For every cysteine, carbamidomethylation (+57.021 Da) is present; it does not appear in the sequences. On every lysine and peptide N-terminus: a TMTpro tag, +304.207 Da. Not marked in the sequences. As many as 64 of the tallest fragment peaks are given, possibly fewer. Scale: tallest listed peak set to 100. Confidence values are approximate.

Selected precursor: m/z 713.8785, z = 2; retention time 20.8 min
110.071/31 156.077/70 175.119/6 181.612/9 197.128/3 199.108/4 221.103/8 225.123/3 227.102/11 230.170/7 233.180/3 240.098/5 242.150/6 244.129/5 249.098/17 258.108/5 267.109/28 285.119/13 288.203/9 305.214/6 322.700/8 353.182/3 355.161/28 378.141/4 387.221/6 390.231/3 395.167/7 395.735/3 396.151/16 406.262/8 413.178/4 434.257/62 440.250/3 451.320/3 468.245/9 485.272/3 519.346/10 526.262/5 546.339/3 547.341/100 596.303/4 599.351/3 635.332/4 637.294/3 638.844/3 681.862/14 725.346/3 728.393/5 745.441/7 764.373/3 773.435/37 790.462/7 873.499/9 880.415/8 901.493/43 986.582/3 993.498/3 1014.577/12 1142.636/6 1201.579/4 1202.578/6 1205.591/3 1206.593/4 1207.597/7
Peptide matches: {"ELPEQLQEH": "99%"}
Formula: C56[13C]7H100N14[15N]2O21 | Theoretical neutral mass: 1425.7424 Da | Bonds covered: 7 of 8 | Organism: Homo sapiens | Precursor neutral mass: 1425.742 Da | Order taken from the database: P3-E4
Peak assignments:
156.077: y1
285.119: y2
413.178: y3
526.262: y4
880.415: y7
993.498: y8
434.257: b1
547.341: b2
773.435: b4
901.493: b5
1014.577: b6
1142.636: b7
267.109: y2-H2O
395.167: y3-H2O
396.151: y3-NH3
637.294: y5-NH3
406.262: a1
519.346: a2
745.441: a4
873.499: a5
986.582: a6
199.108: int. PE-CO
227.102: int. PE
240.098: int. EQ-H2O
242.150: int. QL
258.108: int. EQ
355.161: int. PEQ
468.245: int. LPEQ
596.303: int. PEQLQ
725.346: int. PEQLQE
110.071: imm(H)
305.214: whole tag

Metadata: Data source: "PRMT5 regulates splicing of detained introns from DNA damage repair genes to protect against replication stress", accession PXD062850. Taxonomy: Homo sapiens. Sample conditions: material: Merkel cell carcinoma cells. Cleavage enzyme: trypsin. Acquisition: HCD on Orbitrap Eclipse.